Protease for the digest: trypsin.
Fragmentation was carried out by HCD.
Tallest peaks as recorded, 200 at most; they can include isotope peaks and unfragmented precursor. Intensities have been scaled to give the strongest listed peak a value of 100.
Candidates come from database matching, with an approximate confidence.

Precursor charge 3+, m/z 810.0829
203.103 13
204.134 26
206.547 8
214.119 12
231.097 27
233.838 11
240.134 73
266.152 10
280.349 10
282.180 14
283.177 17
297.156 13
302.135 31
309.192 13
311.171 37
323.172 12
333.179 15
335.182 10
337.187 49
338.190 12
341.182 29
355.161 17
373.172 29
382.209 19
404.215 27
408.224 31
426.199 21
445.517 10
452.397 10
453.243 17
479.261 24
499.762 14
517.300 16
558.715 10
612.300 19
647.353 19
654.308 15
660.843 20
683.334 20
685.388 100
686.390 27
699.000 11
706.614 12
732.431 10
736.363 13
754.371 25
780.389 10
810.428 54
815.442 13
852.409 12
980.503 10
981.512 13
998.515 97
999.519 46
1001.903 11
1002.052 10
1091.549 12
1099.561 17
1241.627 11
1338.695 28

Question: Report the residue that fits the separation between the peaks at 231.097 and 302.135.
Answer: Here the gap is 71.038, a match for alanine (A) with its residue mass of 71.037.

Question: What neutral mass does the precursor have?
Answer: 2427.227 Da, where the mass equals 3 times (m/z − 1.00728).

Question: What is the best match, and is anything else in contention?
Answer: TEAAAPAAAPAPAPAATPTDPALAEGK
Est. probability: 0.99

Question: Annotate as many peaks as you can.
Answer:
| m/z | ion |
|---|---|
| 204.134 | y2 +GK |
| 333.179 | y3 +E |
| 404.215 | y4 +A |
| 517.300 | y5 +L |
| 685.388 | y7 +PA |
| 998.515 | y10 +PTD |
| 499.762 | y10²⁺ |
| 1099.561 | y11 +T |
| 1241.627 | y13 +AA |
| 1338.695 | y14 +P |
| 231.097 | b2 +TE |
| 302.135 | b3 +A |
| 373.172 | b4 +A |
| 612.300 | b7 +APA |
| 683.334 | b8 +A |
| 754.371 | b9 +A |
| 980.503 | y10-H2O |
| 660.843 | y14-H2O²⁺ |
| 355.161 | b4-H2O |
| 426.199 | b5-H2O |
| 736.363 | b9-H2O |
| 203.103 | a2 |
| 214.119 | internal AAA |
| 240.134 | internal AAP |
| 266.152 | internal PAP |
| 282.180 | internal PAL |
| 311.171 | internal AAAP |
| 337.187 | internal APAP |
| 341.182 | internal PAAT |
| 408.224 | internal PAAAP |
| 479.261 | internal PAAAPA |
| 338.190 | internal APAP M+1 |
| 686.390 | y7 M+1 |
| 999.519 | y10 M+1 |

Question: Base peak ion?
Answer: m/z 685.388 represents y7, namely the last 7 residues (PALAEGK), charge 1+.

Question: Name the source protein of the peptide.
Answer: Cytochrome c-555, membrane-bound (CT0073, Q8KG95), residues 42 to 68.